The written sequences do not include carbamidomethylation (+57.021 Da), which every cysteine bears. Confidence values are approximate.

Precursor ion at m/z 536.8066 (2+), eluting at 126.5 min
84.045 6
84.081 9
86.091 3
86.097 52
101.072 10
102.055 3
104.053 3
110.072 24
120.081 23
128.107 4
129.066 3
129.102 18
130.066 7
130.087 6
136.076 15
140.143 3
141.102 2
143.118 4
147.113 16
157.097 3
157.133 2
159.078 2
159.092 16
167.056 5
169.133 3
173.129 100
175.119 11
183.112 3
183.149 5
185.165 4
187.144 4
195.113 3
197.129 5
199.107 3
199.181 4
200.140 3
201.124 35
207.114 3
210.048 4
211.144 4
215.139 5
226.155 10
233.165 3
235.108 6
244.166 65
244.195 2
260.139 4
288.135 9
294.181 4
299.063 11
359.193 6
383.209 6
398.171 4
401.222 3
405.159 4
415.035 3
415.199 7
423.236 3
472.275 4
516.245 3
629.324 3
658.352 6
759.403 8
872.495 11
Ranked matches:
1. TVLTWLDPK | 99%
PTMs: none | Chemical formula: C51H81N11O14 | Precursor mass error: +2.0 ppm | Intensity explained: 65% | Bonds covered: 7 of 8 | Protein match: Phosphatidylserine synthase (pssy-1, Q09643) | Organism: Caenorhabditis elegans | Precursor neutral mass: 1071.599 Da
Peak identities: imm K-17 at 84.081 | imm L/I at 86.097 | y1-18 at 129.102 | y1-17 at 130.087 | y1 at 147.113 | imm W at 159.092 | a2 at 173.129 | b2-18 at 183.112 | internal LT-28 at 187.144 | internal LT-18 at 197.129 | b2 at 201.124 | internal LT at 215.139 | y2-18 at 226.155 | y2 at 244.166 | internal TW-28 at 260.139 | internal TW at 288.135 | y3 at 359.193 | internal WLD at 415.199 | y4 at 472.275 | internal TWLD at 516.245 | y5 at 658.352 | y6 at 759.403 | y7 at 872.495

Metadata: Organisms in this study: Caenorhabditis elegans and Homo sapiens. Digested with trypsin. Tandem mass spectra were obtained on Q Exactive HF by means of HCD fragmentation.